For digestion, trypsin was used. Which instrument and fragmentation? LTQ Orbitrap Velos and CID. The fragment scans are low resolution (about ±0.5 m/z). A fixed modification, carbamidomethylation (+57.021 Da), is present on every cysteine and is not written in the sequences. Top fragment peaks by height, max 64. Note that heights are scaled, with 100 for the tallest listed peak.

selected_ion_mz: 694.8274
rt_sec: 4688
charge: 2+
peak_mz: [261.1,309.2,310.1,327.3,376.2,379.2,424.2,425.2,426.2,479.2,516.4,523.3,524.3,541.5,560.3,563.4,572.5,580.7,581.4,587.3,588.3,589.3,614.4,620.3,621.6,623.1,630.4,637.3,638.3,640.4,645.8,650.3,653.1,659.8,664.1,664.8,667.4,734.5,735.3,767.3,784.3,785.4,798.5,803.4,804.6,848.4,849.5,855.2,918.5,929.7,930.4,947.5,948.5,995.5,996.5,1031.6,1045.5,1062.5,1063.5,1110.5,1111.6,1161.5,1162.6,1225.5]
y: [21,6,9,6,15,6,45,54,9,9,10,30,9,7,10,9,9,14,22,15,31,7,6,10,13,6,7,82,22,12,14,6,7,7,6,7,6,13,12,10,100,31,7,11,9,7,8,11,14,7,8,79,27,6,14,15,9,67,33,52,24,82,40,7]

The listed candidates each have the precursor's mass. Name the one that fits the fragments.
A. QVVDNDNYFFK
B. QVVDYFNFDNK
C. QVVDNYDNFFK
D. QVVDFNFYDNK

Chosen: B (QVVDYFNFDNK).

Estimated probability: 99%
Peaks accounted for: y2+ (261.1), b3-H2O+ (309.2), b3-NH3+ or y5-H2O++ (310.1), b3+ (327.3), y3+ (376.2), b4-H2O+ (424.2), b4-NH3+ (425.2), b4-NH3+ isotope (426.2), y4+ (523.3), y4+ isotope (524.3), y9++ (581.4), b5-H2O+ (587.3), b5-NH3+ (588.3), b5-NH3+ isotope (589.3), y5-NH3+ (620.3), y5+ (637.3), y5+ isotope (638.3), y6-NH3+ (767.3), y6+ (784.3), y6+ isotope (785.4), b7-H2O+ (848.4), b7-NH3+ (849.5), y7-NH3+ (930.4), y7+ (947.5), y7+ isotope (948.5), b8-H2O+ (995.5), b8-NH3+ (996.5), y8-NH3+ (1045.5), y8+ (1062.5), y8+ isotope (1063.5), b9-H2O+ (1110.5), b9-H2O+ isotope (1111.6), y9+ (1161.5), y9+ isotope (1162.6), b10-NH3+ (1225.5)